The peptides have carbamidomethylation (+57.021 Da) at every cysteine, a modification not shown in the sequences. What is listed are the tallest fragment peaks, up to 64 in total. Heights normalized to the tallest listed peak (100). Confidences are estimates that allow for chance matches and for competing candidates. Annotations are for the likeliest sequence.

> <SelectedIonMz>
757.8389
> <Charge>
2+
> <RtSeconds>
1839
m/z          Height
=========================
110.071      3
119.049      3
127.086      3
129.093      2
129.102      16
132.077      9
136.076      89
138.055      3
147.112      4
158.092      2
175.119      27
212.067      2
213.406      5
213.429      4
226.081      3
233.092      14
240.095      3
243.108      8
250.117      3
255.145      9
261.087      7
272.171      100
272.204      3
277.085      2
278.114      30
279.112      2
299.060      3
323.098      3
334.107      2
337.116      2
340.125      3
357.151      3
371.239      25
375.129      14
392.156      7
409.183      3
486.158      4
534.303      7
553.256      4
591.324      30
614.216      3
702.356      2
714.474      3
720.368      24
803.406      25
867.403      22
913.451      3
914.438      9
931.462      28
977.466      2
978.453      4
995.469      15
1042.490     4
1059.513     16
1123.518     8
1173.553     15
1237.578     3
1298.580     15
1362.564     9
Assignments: 136.076 -> imm Y | 158.092 -> y1-NH3 | 175.119 -> y1 | 243.108 -> int. NQ | 250.117 -> a2 | 255.145 -> y2-NH3 | 261.087 -> b2-NH3 | 272.171 -> y2 | 277.085 -> int. M[+15.9949]E | 278.114 -> b2 | 334.107 -> int. M[+15.9949]EG | 357.151 -> int. NNQ | 371.239 -> y3 | 375.129 -> b3-NH3 | 392.156 -> b3 | 534.303 -> y4 | 553.256 -> y9-H2O++ | 591.324 -> y5 | 702.356 -> y6-H2O | 720.368 -> y6 | 803.406 -> y7-CH4SO | 867.403 -> y7 | 931.462 -> y8-CH4SO | 995.469 -> y8 | 1123.518 -> y9
Top hit: YNNQQM[+15.9949]EGYVPR
Confidence in the match: 0.99
Modified residues: oxidation on M6 | Theoretical neutral mass: 1513.6620 Da | Share of listed intensity explained: 73% | Bonds covered: 10 of 11 | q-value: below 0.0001 | Source protein: Tyrosine-protein kinase (DPMN_083913, A0A9D3Y9P6) | Species: Dreissena polymorpha

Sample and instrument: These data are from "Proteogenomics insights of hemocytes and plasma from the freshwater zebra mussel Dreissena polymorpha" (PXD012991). Sample: Dreissena polymorpha. The digest was prepared with trypsin. Analysis was carried out on Q Exactive.